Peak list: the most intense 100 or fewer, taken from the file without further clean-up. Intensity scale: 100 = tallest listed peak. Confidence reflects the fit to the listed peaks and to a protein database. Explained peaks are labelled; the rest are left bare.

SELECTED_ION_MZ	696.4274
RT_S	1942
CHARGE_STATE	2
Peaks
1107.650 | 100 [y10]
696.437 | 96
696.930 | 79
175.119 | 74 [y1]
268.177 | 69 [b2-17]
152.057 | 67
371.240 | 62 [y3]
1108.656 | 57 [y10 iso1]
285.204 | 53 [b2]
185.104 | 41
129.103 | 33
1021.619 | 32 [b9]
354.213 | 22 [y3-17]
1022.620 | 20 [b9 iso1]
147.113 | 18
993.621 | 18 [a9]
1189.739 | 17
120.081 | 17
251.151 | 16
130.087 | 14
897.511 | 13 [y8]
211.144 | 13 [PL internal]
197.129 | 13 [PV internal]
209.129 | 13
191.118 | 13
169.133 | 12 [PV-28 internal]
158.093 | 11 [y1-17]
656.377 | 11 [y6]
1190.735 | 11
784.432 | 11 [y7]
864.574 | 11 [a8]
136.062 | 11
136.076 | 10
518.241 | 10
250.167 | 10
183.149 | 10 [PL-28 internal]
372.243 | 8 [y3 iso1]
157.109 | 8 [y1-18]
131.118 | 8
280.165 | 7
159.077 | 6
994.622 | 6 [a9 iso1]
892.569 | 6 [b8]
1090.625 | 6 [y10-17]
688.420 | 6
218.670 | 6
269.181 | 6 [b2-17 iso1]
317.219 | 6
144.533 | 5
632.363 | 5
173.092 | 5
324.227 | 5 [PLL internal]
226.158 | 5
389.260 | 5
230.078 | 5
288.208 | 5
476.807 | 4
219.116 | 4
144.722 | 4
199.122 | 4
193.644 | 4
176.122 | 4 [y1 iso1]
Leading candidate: KRPLLQGVEPVR
Probability: 0.99
Also possible: none found
PTMs: none; Molecular formula: C62H110N20O16; Share of listed intensity explained: 54%; Backbone bonds with an ion: 7 of 11; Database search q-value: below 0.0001; From protein: Shikimate kinase 1 (aroK, B4F0B0); Protein's organism: Proteus mirabilis; Residues the ladder does not order: K1-R2, P3-L4, G7-V8, P10-V11

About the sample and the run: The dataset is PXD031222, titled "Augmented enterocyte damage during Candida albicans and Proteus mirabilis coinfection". Species listed for the study: Candida albicans and Proteus mirabilis HI4320. Conditions of this sample: strain: HI4320; medium: KBM cell culture medium; treatment: none (unconditioned medium); time: 5 h. enzyme=trypsin. Acquired on Q Exactive HF.